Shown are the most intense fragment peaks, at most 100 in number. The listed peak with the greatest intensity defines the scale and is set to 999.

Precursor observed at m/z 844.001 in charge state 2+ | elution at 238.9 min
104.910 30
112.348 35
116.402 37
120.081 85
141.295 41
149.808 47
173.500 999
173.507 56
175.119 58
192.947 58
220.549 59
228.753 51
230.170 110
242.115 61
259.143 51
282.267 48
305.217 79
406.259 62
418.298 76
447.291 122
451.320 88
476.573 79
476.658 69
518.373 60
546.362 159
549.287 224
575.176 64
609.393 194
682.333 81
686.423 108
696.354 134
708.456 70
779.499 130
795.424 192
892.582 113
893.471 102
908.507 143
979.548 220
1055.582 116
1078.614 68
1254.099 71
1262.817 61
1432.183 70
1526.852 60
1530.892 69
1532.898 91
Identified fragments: y1 = 451.320, y3 = 609.393, y4 = 708.456, y5 = 779.499, y6 = 892.582, b2 = 549.287, b3 = 696.354, b4 = 795.424, b5 = 908.507, b6 = 979.548, b7 = 1078.614, a1 = 406.259, imm. F = 120.081, cleaved tag = 305.217
Proposed sequence: [TMTpro]-EDFVLAVTGK[TMTpro]
Estimated probability: 0.99
Mods: a TMTpro tag on the N-terminus and a TMTpro tag on K10 | Chemical formula: C65[13C]14H129N13[15N]4O22 | Calculated monoisotopic mass: 1685.9849 Da | Matched intensity: 36% | Backbone bonds with an ion: 7 of 9 | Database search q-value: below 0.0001 | Source protein: Nuclear factor 1 C-type (Nfic, P70255) | Location: 90-99 | Species: Mus musculus | Observed mass: 1685.987 Da

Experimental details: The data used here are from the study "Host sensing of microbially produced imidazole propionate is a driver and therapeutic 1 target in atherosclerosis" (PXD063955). The sample is from Mus musculus. Peptides were generated by digestion with trypsin. Instrument used: Orbitrap Fusion. Fragmentation used: HCD.